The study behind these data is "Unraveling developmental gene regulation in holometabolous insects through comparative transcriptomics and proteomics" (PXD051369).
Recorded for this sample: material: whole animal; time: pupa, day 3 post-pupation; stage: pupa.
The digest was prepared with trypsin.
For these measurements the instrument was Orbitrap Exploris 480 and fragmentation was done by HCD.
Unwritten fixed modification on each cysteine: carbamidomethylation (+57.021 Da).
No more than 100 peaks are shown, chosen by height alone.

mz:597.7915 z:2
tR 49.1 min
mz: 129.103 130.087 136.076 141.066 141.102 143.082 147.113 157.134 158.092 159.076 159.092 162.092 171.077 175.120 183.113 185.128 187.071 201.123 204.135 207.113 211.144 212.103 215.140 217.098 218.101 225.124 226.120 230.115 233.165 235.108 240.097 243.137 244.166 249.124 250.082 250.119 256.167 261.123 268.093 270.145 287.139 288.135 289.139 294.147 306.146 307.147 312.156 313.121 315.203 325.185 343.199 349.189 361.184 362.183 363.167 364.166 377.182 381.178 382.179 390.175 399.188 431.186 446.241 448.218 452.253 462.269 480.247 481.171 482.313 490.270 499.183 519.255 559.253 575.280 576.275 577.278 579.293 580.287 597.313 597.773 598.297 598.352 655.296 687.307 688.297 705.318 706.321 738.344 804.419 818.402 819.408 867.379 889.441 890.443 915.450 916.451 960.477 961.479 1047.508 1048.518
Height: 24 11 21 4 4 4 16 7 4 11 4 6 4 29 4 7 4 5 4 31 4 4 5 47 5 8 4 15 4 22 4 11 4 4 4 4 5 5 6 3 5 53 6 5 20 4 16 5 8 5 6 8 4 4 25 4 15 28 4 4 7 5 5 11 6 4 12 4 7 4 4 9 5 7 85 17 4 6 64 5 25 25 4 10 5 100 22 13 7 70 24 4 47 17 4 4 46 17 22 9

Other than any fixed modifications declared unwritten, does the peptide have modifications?
The answer is no.

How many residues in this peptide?
Residue count: 12.

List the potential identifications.
FSAALEGASGER (0.99)

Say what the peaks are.
141.066	internal-SA-H2O
143.082	internal-AA
157.134	internal-AL-CO
158.092	y1-NH3
159.076	internal-SA
175.120	y1
185.128	internal-AL
187.071	internal-EG
207.113	a2
212.103	internal-SAA-H2O
215.140	internal-LE-CO
217.098	b2-H2O
218.101	b2-H2O 13C
225.124	internal-LE-H2O
230.115	internal-SAA
235.108	b2
243.137	internal-LE
256.167	internal-AAL
287.139	y2-NH3
288.135	b3-H2O
289.139	b3-H2O 13C
306.146	b3
307.147	b3 13C
343.199	internal-SAAL
349.189	a4
361.184	y3
377.182	b4
431.186	y4-NH3
448.218	y4
490.270	b5
519.255	y5
559.253	y6-NH3
576.275	y6
577.278	y6 13C
687.307	y7-H2O
688.297	y7-NH3
705.318	y7
706.321	y7 13C
818.402	y8
819.408	y8 13C
889.441	y9
890.443	y9 13C
960.477	y10
961.479	y10 13C
1047.508	y11
1048.518	y11 13C